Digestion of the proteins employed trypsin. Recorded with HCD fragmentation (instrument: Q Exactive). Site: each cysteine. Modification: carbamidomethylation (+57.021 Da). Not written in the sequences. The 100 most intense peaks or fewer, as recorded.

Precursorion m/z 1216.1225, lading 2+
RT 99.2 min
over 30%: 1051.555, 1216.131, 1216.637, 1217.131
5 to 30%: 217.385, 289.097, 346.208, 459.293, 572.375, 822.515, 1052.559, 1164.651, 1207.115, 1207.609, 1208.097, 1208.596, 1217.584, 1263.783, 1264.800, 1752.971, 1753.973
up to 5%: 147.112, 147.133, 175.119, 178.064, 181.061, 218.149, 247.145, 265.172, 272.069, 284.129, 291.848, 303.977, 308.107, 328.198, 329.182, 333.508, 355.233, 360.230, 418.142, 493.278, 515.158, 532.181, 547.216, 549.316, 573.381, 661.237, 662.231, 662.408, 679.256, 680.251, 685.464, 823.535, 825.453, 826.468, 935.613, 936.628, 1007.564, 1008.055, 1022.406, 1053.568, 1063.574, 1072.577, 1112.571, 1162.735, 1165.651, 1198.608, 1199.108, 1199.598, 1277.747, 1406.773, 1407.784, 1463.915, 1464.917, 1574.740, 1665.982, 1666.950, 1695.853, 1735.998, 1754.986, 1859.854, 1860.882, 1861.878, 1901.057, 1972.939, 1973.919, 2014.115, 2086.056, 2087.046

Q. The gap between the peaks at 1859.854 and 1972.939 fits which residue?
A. They sit 113.085 apart, and that matches leucine or isoleucine (L/I) (residue mass 113.084).

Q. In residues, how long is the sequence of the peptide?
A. Peptide length = 21 residues.

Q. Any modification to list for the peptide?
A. No reportable modification.

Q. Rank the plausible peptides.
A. CQENFSSDSITNLLHILIQAK [99%]

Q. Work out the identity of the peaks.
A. 147.112: y1; 218.149: y2; 346.208: y3; 459.293: y4; 572.375: y5; 685.464: y6; 822.515: y7; 935.613: y8; 1162.735: y10; 1263.783: y11; 1463.915: y13; 1665.982: y15; 1752.971: y16; 2014.115: y18; 1007.564: y18^2; 289.097: b2; 418.142: b3; 532.181: b4; 679.256: b5; 1859.854: b16; 1972.939: b17; 2086.056: b18; 328.198: y3-H2O; 329.182: y3-NH3; 1735.998: y16-NH3; 1063.574: y19-NH3^2; 272.069: b2-NH3; 515.158: b4-NH3; 661.237: b5-H2O; 662.231: b5-NH3; 1207.115: precursor-H2O^2; 1207.609: precursor-NH3^2; 355.233: internal LIQ; 573.381: y5 13C; 1464.917: y13 13C; 1753.973: y16 13C; 1754.986: y16 13C2; 2087.046: b18 13C

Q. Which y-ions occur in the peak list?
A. y1, y2, y3, y4, y5, y6, y7, y8, y10, y11, y13, y15, y16 and y18.

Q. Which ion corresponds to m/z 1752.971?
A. The peak at m/z 1752.971 is the ion y16, which here means the last 16 residues (SSDSITNLLHILIQAK), charge 1+.